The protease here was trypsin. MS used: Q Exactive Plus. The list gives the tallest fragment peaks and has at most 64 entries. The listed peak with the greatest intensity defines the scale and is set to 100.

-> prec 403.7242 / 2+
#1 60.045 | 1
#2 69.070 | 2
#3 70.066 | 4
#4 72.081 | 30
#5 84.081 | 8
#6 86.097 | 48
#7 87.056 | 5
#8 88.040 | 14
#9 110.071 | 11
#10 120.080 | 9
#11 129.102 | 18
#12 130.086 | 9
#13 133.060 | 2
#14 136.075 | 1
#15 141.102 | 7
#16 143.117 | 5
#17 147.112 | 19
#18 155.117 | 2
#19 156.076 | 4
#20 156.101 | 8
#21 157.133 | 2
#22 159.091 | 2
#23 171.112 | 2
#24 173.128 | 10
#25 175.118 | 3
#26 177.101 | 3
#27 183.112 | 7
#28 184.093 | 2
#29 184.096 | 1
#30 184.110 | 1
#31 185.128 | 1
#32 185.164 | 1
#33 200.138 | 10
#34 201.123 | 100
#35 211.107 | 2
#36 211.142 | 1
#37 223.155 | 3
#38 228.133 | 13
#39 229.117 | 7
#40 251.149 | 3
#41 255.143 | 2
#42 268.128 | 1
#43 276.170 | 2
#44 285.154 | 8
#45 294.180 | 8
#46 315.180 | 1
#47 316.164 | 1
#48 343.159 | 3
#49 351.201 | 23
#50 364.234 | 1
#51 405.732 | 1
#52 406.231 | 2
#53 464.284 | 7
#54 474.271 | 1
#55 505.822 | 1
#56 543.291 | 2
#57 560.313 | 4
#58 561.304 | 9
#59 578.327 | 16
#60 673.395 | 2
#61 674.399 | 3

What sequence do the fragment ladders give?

The precursor, m/z 403.7242 with charge state 2+, has neutral mass 805.434 Da.

y ladder (C-terminus first), start = water + proton (19.018):
y1 147.112: +128.094 = K
y2 294.180: +147.068 = F
y3 351.201: +57.021 = G
y4 464.284: +113.083 = L/I
y5 578.327: +114.043 = N
From the last y ion to the intact peptide (MH+): 228.11 = possibly D + L/I, or E + V (order not shown)

Starting from a proton (1.007), the b series reads from the N-terminus:
b2 229.117: +228.110 = possibly D + L/I, or E + V, or M + P (order not shown)
b3 343.159: +114.042 = N

Combined: <gap 228.110>NLGFK. These steps give only the mass of each gap. Mass does not tell L from I, so L stands for either.

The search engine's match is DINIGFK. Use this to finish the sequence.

228.110 = DI (calculated 228.111)
Whole peptide: calculated 805.433 Da, measured 805.434.

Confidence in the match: very high
Peak assignments: immonium K-NH3 84.081 | immonium L/I 86.097 | immonium N 87.056 | a1 88.040 | immonium F 120.080 | y1-H2O 129.102 | y1-NH3 130.086 | internal IG-CO 143.117 | y1 147.112 | internal IG 171.112 | internal IN-CO 200.138 | a2 201.123 | b2-H2O 211.107 | internal IN 228.133 | b2 229.117 | y2-H2O 276.170 | internal NIG 285.154 | y2 294.180 | b3 343.159 | y3 351.201 | y4 464.284 | y5-NH3 561.304 | y5 578.327